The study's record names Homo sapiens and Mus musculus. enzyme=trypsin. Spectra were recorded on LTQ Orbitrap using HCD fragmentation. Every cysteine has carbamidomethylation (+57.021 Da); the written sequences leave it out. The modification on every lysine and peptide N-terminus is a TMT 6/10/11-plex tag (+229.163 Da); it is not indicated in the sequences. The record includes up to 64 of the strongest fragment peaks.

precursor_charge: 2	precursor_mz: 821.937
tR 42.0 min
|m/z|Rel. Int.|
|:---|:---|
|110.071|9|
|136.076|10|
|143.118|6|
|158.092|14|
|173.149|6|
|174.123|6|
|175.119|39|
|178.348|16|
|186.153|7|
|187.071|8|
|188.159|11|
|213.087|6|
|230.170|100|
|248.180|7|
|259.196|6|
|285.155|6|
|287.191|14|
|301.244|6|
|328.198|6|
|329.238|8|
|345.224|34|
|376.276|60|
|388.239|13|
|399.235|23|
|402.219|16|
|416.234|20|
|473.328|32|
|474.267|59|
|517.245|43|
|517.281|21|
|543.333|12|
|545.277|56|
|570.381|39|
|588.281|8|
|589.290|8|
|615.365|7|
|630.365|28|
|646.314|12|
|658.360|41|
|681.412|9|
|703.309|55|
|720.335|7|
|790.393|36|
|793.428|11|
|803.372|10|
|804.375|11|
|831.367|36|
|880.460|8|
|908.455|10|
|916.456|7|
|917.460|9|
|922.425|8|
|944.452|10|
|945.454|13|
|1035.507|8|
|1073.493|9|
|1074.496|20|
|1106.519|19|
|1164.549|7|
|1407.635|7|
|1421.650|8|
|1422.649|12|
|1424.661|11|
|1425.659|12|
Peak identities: y1 = 376.276, y2 = 473.328, y3 = 570.381, b1 = 287.191, b2 = 402.219, b3 = 517.245, b4 = 588.281, b5 = 703.309, b6 = 831.367, b7 = 944.452, b8 = 1073.493, y4-H2O = 681.412, a1 = 259.196, a6 = 803.372, a7 = 916.456, tag ion = 230.170
Likeliest peptide: GDDADQIEPPK (secure, 99%)
Modified residues: only the fixed ones
Calculated monoisotopic mass: 1641.8616 Da
Intensity explained: 38%
Bonds covered: 10 of 10
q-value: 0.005
Source protein: Protein-associating with the carboxyl-terminal domain of ezrin (SCYL3, Q8IZE3)
Protein positions: 629-639
Protein's organism: Homo sapiens
Observed mass: 1641.859 Da
Order taken from the database: none